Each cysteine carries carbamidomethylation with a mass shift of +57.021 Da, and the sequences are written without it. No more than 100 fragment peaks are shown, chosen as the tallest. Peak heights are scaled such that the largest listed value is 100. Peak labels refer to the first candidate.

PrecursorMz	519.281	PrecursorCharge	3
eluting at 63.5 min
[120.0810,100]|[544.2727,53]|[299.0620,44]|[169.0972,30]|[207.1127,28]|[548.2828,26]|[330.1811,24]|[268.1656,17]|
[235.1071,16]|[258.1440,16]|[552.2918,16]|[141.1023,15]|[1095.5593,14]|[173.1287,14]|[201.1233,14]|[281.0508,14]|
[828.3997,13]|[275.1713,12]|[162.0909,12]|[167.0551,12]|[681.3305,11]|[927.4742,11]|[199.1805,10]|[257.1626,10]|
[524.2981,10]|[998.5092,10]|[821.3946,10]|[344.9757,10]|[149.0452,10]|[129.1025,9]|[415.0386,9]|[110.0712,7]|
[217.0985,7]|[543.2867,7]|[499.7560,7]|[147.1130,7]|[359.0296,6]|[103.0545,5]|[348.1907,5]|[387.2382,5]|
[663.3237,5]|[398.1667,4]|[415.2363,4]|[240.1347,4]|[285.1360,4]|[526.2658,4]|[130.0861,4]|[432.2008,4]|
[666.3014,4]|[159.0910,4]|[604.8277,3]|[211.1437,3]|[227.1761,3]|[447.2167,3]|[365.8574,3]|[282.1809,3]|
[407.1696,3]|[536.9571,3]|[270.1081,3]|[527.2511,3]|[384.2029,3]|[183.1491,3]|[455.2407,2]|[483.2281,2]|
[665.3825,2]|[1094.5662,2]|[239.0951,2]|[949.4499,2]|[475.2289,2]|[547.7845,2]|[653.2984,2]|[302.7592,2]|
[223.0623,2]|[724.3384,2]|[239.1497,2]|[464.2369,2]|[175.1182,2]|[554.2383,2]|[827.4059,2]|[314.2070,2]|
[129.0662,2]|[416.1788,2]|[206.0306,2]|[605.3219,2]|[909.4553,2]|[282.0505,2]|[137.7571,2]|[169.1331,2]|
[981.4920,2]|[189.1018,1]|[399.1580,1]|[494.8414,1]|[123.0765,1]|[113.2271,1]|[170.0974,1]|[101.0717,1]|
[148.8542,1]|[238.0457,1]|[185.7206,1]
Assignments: 147.11 y1; 275.17 y2; 447.22 y4; 544.27 y5; 681.33 y6; 828.40 y7; 927.47 y8; 464.24 y8^2+; 998.51 y9; 499.76 y9^2+; 1095.56 y10; 548.28 y10^2+; 604.83 y11^2+; 235.11 b2; 348.19 b3; 129.10 y1-H2O; 130.09 y1-NH3; 257.16 y2-H2O; 258.14 y2-NH3; 527.25 y5-NH3; 217.10 b2-H2O; 330.18 b3-H2O; 207.11 a2; 141.10 PA-CO internal; 169.10 PA internal; 173.13 SI-CO internal; 183.15 LP-CO internal; 199.18 IL-CO internal; 201.12 SI internal; 211.14 LP internal; 227.18 IL internal; 268.17 PAV internal; 270.11 PGN[Deamidated] internal; 282.18 LPA internal; 285.14 FH internal; 314.21 SIL internal; 384.20 VFH internal; 398.17 PGN[Deamidated]Q internal; 407.17 HPGN[Deamidated] internal; 415.24 PAVF internal; 455.24 AVFH internal; 552.29 PAVFH internal; 101.07 immonium Q; 110.07 immonium H; 120.08 immonium F
Call: FSILPAVFHPGN[Deamidated]QK
Posterior probability: 0.98
Alternative assignments: nothing close
Explained intensity: 70%

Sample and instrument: Species in the dataset: Mus musculus and Rattus norvegicus. Sample details: genotype: T178B knockdown (shRNA); treatment: affinity purification with anti-PTPRS; method: Q Exactive HF-X, HCD top25. enzyme=trypsin.